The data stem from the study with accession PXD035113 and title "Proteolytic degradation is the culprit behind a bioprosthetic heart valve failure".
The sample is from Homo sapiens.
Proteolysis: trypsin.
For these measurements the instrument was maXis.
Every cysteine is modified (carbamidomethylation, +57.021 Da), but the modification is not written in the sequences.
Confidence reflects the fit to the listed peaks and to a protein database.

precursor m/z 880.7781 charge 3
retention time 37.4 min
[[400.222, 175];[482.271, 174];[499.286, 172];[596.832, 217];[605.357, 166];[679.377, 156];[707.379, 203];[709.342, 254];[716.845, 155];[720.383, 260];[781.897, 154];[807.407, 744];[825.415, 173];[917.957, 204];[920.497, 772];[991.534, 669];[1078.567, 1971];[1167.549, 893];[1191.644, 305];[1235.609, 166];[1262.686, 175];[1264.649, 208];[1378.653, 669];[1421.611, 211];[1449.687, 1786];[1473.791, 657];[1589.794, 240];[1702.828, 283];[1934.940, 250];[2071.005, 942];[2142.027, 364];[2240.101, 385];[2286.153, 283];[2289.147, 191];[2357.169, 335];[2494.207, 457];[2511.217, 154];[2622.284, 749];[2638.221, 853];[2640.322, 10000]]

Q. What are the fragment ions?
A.
m/z 605.357: y5
m/z 720.383: y6
m/z 807.407: y7
m/z 920.497: y8
m/z 991.534: y9
m/z 1078.567: y10
m/z 1191.644: y11
m/z 1262.686: y12
m/z 1473.791: y14
m/z 917.957: y17²⁺
m/z 2071.005: y19
m/z 2142.027: y20
m/z 400.222: b4
m/z 499.286: b5
m/z 707.379: b7
m/z 1167.549: b11
m/z 1378.653: b13
m/z 1449.687: b14
m/z 781.897: b15²⁺
m/z 825.415: b16²⁺
m/z 2286.153: b22
m/z 2357.169: b23
m/z 2494.207: b24
m/z 1702.828: b17-H2O
m/z 2640.322: precursor

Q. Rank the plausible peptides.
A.
  LTNAVAHVDDMPNALSALSDLHAHK (confident, 99%)

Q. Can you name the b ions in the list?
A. b4, b5, b7, b11, b13, b14, b15, b16, b22, b23 and b24.